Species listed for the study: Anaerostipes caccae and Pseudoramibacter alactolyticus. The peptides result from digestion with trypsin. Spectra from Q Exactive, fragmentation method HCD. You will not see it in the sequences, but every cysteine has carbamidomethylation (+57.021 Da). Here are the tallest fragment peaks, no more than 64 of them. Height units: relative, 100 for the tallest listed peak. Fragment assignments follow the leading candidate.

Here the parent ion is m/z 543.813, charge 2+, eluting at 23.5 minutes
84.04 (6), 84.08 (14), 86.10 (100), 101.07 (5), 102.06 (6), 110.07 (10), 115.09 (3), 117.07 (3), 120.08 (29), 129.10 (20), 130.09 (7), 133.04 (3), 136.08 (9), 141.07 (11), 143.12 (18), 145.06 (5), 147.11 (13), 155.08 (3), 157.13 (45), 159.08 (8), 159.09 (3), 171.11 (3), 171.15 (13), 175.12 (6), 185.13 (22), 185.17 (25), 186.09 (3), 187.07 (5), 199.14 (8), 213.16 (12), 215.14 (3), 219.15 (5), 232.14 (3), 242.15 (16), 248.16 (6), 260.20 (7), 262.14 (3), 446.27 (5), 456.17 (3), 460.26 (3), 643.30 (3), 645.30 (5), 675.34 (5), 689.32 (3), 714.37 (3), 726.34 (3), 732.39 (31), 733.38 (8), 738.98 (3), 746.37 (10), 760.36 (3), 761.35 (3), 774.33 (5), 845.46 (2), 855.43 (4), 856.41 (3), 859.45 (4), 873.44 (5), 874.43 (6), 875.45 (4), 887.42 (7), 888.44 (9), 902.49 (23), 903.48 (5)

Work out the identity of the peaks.
147.11 [y1 +K], 260.20 [y2 +I], 732.39 [y7], 902.49 [y9 +GI], 185.13 [b2 +AL], 242.15 [b3 +G], 129.10 [y1-H2O], 130.09 [y1-NH3], 157.13 [a2], 141.07 [internal-GT-H2O], 143.12 [internal-LG-CO], 159.08 [internal-GT], 171.11 [internal-LG], 186.09 [internal-NA], 84.04 [Imm-E-H2O], 84.08 [Imm-K-NH3], 86.10 [Imm-L/I], 102.06 [Imm-E]

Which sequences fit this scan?
ALGIGTNAEIK
Certainty: 0.99

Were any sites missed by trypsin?
No.